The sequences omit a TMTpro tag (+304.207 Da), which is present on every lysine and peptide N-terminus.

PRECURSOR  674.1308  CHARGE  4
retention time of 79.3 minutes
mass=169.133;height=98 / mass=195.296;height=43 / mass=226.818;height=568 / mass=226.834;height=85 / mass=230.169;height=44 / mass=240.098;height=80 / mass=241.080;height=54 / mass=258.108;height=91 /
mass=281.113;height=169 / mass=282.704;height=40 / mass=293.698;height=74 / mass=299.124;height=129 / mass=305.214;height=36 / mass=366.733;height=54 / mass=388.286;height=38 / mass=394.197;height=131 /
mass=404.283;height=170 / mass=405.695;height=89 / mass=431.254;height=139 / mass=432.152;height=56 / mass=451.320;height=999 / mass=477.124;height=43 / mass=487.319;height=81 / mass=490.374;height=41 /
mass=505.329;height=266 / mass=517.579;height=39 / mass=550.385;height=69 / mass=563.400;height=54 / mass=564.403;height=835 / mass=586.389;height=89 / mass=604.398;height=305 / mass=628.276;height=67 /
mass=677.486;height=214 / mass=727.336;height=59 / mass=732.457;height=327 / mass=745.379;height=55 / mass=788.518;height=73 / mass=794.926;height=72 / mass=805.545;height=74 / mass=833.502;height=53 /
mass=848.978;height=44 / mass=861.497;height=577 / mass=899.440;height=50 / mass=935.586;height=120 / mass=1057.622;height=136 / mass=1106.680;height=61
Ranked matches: {"VTVQEPVMGENVTAEQLIK": 0.99}
Monoisotopic mass: 2692.4966 Da
Error: -0.9 ppm
Explained intensity: 66%
Bond coverage: 11 of 18
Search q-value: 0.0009
Source protein: Thiosulfate sulfurtransferase (sseA, Q6MKQ0)
Organism: Bdellovibrio bacteriovorus
Stretches of unproven order: P6-V7, M8-V12, T13-E15
Fragment annotation: 240.098 [int(QE-H2O)], 258.108 [int(QE)], 282.704 [y2^2], 305.214 [tag ion], 404.283 [b1], 432.152 [int(MGEN)], 451.320 [y1], 487.319 [b2-H2O], 505.329 [b2], 564.403 [y2], 586.389 [b3-H2O], 604.398 [b3], 628.276 [int(PVMGEN)], 677.486 [y3], 732.457 [b4], 788.518 [y4-NH3], 805.545 [y4], 833.502 [a5], 861.497 [b5], 1057.622 [b7], 1106.680 [y7]

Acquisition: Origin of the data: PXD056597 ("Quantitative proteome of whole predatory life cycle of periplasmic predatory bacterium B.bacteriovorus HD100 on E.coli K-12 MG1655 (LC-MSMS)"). The sample derives from Bdellovibrio bacteriovorus HD100. Recorded for this sample: strain: HD100 and K-12 MG1655; material: cell pellet; genotype: wild type; medium: Ca/HEPES buffer. Enzyme used for proteolysis: trypsin. The spectra were recorded on Orbitrap Fusion Lumos.